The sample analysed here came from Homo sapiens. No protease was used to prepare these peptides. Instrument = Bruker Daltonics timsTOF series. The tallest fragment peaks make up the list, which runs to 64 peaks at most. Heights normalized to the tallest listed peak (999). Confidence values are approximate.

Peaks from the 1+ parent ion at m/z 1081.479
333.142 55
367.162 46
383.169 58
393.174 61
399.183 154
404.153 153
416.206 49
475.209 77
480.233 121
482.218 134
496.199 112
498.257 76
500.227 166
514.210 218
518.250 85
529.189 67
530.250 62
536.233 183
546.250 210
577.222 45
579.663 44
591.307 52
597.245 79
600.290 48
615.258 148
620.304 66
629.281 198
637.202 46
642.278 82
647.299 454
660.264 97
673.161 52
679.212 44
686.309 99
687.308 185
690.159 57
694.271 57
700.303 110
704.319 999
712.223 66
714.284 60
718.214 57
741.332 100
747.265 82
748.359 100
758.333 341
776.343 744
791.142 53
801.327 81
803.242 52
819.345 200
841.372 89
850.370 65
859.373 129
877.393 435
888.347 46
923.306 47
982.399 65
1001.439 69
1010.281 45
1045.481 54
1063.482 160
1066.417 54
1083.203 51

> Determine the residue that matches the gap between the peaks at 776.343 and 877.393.
A difference of 101.050 is observed; it matches threonine (T), residue mass 101.048.

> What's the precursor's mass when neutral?
Taking the proton mass 1.00728 off the m/z and then multiplying by 1 gives 1080.472 Da.

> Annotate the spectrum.
y(4) 536.23; y(6) 704.32; y(7) 819.35; y(8) 982.40; b(4) 475.21; b(5) 546.25; b(6) 647.30; b(7) 776.34; b(8) 877.39; y(6)-H2O 686.31; y(7)-H2O 801.33; b(6)-H2O 629.28; b(7)-H2O 758.33; b(8)-H2O 859.37; a(5) 518.25; prec-H2O 1063.48; PATE internal 399.18; PATET internal 500.23

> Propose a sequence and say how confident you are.
#1 VYDPATETW, probability 0.99

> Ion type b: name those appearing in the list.
b4, b5, b6, b7 and b8.

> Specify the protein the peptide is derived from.
Kelch-like protein 7 (KLHL7, Q8IXQ5), residues 453 to 461.